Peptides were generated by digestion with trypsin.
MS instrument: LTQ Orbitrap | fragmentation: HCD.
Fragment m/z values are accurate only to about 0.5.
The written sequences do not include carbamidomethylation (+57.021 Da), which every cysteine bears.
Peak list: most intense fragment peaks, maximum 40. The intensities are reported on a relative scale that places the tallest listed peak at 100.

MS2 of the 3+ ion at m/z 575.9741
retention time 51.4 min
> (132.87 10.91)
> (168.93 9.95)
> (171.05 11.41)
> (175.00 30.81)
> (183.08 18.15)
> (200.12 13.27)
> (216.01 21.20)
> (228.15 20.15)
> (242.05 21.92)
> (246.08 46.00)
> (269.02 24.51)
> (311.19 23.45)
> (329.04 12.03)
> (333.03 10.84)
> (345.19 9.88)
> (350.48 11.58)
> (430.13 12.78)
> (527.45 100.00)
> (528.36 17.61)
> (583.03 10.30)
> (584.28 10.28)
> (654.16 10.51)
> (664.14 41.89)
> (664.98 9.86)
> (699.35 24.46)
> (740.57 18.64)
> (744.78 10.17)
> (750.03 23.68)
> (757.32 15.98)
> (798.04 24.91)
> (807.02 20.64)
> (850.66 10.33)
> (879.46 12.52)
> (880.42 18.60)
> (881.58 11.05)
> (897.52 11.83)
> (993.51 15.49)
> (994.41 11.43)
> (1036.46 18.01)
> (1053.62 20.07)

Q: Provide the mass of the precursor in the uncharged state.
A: 1724.900 Da [(m/z − 1.00728) × 3].

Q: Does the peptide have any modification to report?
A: No reportable modification.

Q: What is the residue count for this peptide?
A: The peptide is 15 residues long.

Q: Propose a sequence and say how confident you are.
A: INTACIPAQPSELRR
Assignment confidence: 99%

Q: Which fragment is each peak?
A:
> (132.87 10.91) ?
> (168.93 9.95) ?
> (171.05 11.41) ?
> (175.00 30.81) y1
> (183.08 18.15) ?
> (200.12 13.27) a2
> (216.01 21.20) ?
> (228.15 20.15) b2
> (242.05 21.92) ?
> (246.08 46.00) ?
> (269.02 24.51) ?
> (311.19 23.45) ?
> (329.04 12.03) b3
> (333.03 10.84) ?
> (345.19 9.88) ?
> (350.48 11.58) ?
> (430.13 12.78) ?
> (527.45 100.00) y9 2+
> (528.36 17.61) ?
> (583.03 10.30) ?
> (584.28 10.28) y10 2+
> (654.16 10.51) ?
> (664.14 41.89) y11 2+
> (664.98 9.86) ?
> (699.35 24.46) y12 2+
> (740.57 18.64) ?
> (744.78 10.17) ?
> (750.03 23.68) y13 2+
> (757.32 15.98) y6
> (798.04 24.91) ?
> (807.02 20.64) y14 2+
> (850.66 10.33) ?
> (879.46 12.52) ?
> (880.42 18.60) ?
> (881.58 11.05) ?
> (897.52 11.83) ?
> (993.51 15.49) ?
> (994.41 11.43) ?
> (1036.46 18.01) y9-NH3
> (1053.62 20.07) y9